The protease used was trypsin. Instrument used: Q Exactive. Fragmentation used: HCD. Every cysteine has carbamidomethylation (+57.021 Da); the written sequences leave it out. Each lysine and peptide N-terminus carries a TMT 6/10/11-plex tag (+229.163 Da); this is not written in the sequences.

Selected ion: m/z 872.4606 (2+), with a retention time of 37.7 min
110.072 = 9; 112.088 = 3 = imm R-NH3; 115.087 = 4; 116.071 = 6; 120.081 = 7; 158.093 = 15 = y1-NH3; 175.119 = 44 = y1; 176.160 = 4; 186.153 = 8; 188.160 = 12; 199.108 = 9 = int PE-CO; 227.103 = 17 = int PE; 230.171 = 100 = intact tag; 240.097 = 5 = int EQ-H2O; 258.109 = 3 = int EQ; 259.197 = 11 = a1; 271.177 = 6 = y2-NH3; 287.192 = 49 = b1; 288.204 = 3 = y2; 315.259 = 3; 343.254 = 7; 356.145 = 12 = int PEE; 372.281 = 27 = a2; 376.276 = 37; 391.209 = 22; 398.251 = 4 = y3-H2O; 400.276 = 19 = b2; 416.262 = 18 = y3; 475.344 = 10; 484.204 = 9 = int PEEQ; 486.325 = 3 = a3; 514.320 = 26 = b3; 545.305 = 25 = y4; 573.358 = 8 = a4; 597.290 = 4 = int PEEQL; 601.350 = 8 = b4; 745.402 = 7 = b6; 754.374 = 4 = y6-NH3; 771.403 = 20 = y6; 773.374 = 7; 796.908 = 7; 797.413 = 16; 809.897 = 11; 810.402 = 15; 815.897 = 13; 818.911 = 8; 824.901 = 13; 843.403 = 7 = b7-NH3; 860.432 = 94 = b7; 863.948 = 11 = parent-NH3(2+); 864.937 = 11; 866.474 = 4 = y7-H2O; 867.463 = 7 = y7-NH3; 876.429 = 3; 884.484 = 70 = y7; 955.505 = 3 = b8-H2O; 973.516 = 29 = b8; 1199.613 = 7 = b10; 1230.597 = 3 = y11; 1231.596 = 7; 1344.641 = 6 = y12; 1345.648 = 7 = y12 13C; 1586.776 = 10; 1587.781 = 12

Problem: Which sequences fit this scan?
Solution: GINSGSDLPEEQLR
Reliability: 99%